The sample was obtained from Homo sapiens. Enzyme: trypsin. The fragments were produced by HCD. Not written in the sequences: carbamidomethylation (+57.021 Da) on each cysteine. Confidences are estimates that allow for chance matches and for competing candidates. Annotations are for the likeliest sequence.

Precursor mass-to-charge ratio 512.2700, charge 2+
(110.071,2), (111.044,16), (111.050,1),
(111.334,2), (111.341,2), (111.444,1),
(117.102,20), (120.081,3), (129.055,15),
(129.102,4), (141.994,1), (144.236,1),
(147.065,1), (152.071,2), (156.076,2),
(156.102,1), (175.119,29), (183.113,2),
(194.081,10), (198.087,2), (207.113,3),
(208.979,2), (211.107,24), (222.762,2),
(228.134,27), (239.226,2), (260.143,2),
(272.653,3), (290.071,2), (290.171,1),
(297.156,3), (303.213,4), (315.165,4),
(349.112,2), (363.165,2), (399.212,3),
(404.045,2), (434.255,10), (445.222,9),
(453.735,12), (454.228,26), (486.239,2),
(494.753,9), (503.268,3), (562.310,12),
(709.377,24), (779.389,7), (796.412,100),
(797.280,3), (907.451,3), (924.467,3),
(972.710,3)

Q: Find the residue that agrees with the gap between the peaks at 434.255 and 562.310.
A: The gap comes to 128.055. The residue that fits is glutamine (Q), residue mass 128.059.

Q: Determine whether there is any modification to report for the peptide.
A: No reportable modification.

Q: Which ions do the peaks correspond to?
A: 175.119 -> y1; 303.213 -> y2; 434.255 -> y3; 562.310 -> y4; 709.377 -> y5; 796.412 -> y6; 924.467 -> y7; 228.134 -> b2; 315.165 -> b3; 779.389 -> y6-NH3; 907.451 -> y7-NH3; 453.735 -> y7-H2O^2; 454.228 -> y7-NH3^2; 211.107 -> b2-NH3; 297.156 -> b3-H2O; 503.268 -> prec-H2O^2; 260.143 -> int(MK); 363.165 -> int(QSF); 120.081 -> Imm-F

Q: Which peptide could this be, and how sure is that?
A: {"VQSFQMKR": "90%"}